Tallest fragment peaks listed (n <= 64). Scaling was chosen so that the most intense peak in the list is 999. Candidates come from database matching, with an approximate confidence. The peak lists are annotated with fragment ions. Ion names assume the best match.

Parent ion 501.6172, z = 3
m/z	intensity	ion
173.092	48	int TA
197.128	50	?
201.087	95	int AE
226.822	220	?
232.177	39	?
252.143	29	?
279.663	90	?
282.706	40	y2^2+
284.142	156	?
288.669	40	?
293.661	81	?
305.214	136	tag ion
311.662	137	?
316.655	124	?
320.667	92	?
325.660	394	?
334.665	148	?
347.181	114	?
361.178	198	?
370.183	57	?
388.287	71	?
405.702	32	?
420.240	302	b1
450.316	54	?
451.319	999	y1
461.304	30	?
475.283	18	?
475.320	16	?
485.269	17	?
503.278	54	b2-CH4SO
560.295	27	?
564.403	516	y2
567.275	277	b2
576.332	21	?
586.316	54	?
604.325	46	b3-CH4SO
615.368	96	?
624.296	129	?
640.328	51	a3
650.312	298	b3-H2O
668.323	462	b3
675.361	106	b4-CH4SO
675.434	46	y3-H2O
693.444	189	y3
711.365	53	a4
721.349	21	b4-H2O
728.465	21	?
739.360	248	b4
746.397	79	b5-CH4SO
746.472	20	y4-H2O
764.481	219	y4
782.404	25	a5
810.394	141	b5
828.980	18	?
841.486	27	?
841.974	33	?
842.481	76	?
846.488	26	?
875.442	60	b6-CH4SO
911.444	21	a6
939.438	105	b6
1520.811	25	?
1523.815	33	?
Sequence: [TMTpro]-DM[Oxidation]TAAELK[TMTpro]
Confidence: firm, 99%
Other contenders: none close
Mods: a TMTpro tag on the N-terminus, oxidation on M2 and a TMTpro tag on K8; Theoretical neutral mass: 1501.8307 Da; Cleavages seen: 7 of 7; Observed mass: 1501.830 Da; Order taken from the database: none

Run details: Proteins were subjected to digestion with trypsin. The measurements were made on Orbitrap Fusion Lumos.